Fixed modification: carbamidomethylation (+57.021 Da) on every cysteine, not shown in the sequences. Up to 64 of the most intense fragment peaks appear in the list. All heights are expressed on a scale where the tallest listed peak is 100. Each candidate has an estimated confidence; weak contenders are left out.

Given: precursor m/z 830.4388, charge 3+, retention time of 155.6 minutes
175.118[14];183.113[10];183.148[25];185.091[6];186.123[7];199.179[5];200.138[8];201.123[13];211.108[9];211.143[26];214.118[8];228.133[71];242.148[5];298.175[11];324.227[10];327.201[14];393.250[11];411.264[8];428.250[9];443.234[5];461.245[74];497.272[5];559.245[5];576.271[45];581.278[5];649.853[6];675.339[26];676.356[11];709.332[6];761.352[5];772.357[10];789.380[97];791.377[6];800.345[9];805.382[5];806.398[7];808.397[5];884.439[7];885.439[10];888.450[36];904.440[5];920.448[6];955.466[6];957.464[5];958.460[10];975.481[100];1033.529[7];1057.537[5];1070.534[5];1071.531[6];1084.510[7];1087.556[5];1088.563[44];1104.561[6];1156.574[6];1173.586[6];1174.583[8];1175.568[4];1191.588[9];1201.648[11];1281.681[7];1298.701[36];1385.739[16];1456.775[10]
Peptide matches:
- LNVTSTW[+3.9949]NLASPLLSVNVDGTQR (confidence 85%)
- anything else (confidence 15%)
Modified residues: oxidation to kynurenine on W7
Mass error: +1.0 ppm
Cleavages seen: 17 of 22
Organism: Mus musculus
Fragment assignments:
y1	175.118
y4	461.245
y5	576.271
y6	675.339
y7	789.380
y8	888.450
y9	975.481
y10	1088.563
y11	1201.648
y12	1298.701
y12^2+	649.853
y13	1385.739
y14	1456.775
b2	228.133
b3	327.201
b4	428.250
b7	806.398
b8	920.448
b9	1033.529
b10	1104.561
b11	1191.588
y4-H2O	443.234
y5-NH3	559.245
y7-NH3	772.357
y9-H2O	957.464
y9-NH3	958.460
y10-NH3	1071.531
y12-NH3	1281.681
b2-NH3	211.108
b5-H2O	497.272
b11-H2O	1173.586
a2	200.138
internal-VT-H2O	183.113
internal-PL-CO	183.148
internal-SP	185.091
internal-NV-CO	186.123
internal-VT	201.123
internal-PL	211.143
internal-NV	214.118
internal-SPL	298.175
internal-PLL	324.227
b11-H2O isotope	1174.583

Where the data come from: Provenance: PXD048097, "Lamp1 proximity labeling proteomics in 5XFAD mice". Origin (species): Mus musculus. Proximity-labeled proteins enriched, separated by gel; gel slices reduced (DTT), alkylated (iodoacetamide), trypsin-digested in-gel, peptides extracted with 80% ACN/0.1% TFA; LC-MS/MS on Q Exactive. Sample details: treatment: proximity labeling with Lamp1 bait. For digestion, trypsin was used. Instrument used: Q Exactive. Fragmentation used: HCD.